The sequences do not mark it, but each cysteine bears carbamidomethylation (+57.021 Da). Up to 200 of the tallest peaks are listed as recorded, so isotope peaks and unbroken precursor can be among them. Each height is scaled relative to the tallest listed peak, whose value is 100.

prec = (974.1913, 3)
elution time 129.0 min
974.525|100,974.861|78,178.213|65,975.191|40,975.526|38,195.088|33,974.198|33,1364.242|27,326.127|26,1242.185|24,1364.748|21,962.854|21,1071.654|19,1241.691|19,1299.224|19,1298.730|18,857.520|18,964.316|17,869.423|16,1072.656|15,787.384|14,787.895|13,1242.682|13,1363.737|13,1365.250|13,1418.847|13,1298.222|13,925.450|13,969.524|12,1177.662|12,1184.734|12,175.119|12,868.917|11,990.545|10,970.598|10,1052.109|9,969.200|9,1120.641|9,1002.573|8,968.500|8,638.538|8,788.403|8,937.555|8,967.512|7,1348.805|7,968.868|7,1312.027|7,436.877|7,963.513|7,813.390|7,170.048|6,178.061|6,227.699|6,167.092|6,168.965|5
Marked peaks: 175.12 [y1], 857.52 [y7], 970.60 [y8], 1071.65 [y9], 1184.73 [y10], 1418.85 [y12], 937.56 [y15^2+], 1241.69 [y20^2+], 1298.22 [y21^2+], 1363.74 [y22^2+], 195.09 [b2], 326.13 [b3], 787.38 [b13^2+], 868.92 [b14^2+], 925.45 [b15^2+], 167.09 [a2], 968.50 [p-NH3^3+], 869.42 [b14^2+ isotope], 1072.66 [y9 isotope], 1242.19 [y20^2+ isotope], 1242.68 [y20^2+ 2nd isotope], 1298.73 [y21^2+ isotope], 1299.22 [y21^2+ 2nd isotope], 1364.24 [y22^2+ isotope], 1364.75 [y22^2+ 2nd isotope], 1365.25 [y22^2+ 3rd isotope]
Peptide call: GHMLENHVERLWAYLTIQELLAKR, probability 0.90
PTMs: none
Chemical formula: C132H210N38O35S
Matched intensity: 42%
Backbone bonds with an ion: 11 of 23
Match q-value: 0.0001
Measured neutral mass: 2919.552 Da
Order not shown by the fragments: G1-H2, E5-E9, R10-W12, Q18-K23

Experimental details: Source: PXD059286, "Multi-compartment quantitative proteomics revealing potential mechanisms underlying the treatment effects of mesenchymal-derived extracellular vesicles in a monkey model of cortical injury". Sample organism: Macaca mulatta. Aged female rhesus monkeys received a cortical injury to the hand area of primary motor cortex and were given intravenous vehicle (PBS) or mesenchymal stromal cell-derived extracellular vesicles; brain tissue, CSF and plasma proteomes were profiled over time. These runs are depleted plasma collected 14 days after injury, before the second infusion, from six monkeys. Sample details: material: depleted plasma; health: cortical injury of primary motor cortex; time: 14 days after injury (before second infusion). Enzymatic digestion was performed using trypsin. Acquisition: HCD on Orbitrap Fusion Lumos.